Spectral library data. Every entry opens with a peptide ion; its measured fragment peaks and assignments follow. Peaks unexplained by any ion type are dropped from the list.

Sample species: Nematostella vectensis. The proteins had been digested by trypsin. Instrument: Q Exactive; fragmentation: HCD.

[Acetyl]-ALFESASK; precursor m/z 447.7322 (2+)
84.045 : 2 imm E-H2O
84.081 : 6 imm K-NH3
86.060 : 4 a1
86.097 : 100 imm L/I
114.055 : 5 b1
120.081 : 36 imm F
129.102 : 12 y1-H2O
130.086 : 6 y1-NH3
147.113 : 20 y1
216.134 : 4 y2-H2O
227.139 : 10 b2
233.165 : 11 int. LF-CO
234.145 : 9 y2
249.123 : 3 int. FE-CO
261.159 : 5 int. LF
277.118 : 3 int. FE
305.182 : 3 y3
334.665 : 1 y6(2+)
392.213 : 11 y4
503.246 : 4 b4
521.257 : 16 y5
668.326 : 19 y6
781.407 : 1 y7
Reliability: 99%

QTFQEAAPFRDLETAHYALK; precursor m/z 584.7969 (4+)
212.103 : 16 b2-H2O
213.087 : 13 b2-NH3
260.196 : 14 y2
316.182 : 20 y5(2+)
331.233 : 16 y3
359.170 : 12 b3-H2O
377.182 : 18 b3
402.222 : 14 y7(2+)
494.297 : 25 y4
506.223 : 14 int. TFQE
520.944 : 51 y13(3+)
521.278 : 56 y13(3+) isotope
544.622 : 13 y14(3+)
544.956 : 19 y14(3+) isotope
580.294 : 43 prec-H2O(4+)
580.545 : 52 prec-NH3(4+)
616.275 : 27 b5-H2O
631.354 : 22 y5
685.359 : 14 y6-NH3
702.398 : 12 y6
758.369 : 24 b13-H2O(2+)
780.911 : 100 y13(2+)
803.442 : 13 y7
816.428 : 28 y14(2+)
844.405 : 15 b15-H2O(2+)
851.947 : 24 y15(2+)
916.472 : 23 y16(2+)
971.992 : 15 y17-NH3(2+)
Reliability: 99%

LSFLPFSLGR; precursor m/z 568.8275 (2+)
86.097 : 100 imm L/I
120.081 : 91 imm F
173.129 : 5 a2
175.119 : 12 y1
183.113 : 5 b2-H2O
183.150 : 3 int. LP-CO
201.123 : 14 b2
211.146 : 3 int. LP
235.108 : 5 int. SF
330.182 : 41 b3-H2O
338.693 : 16 y6(2+)
348.191 : 15 b3
579.327 : 4 y5
676.379 : 85 y6
789.463 : 4 y7
936.529 : 6 y8
1023.557 : 3 y9
Reliability: 99%

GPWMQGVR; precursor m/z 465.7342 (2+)
70.066 : 65 imm P
72.081 : 22 imm V
84.045 : 9 imm Q-NH3
101.071 : 9 imm Q
104.053 : 4 imm M
112.087 : 4 imm R-NH3
127.087 : 100 a2
155.082 : 80 b2
158.092 : 4 y1-NH3
159.092 : 50 imm W
175.119 : 26 y1
256.144 : 7 int. PW-CO
260.106 : 5 int. MQ
284.139 : 8 int. PW
313.164 : 9 a3
331.208 : 23 y3
341.160 : 29 b3
380.183 : 10 y6-NH3(2+)
437.223 : 19 y7(2+)
441.259 : 4 y4-H2O
442.241 : 6 y4-NH3
459.267 : 44 y4
590.308 : 67 y5
776.385 : 42 y6
Reliability: 99%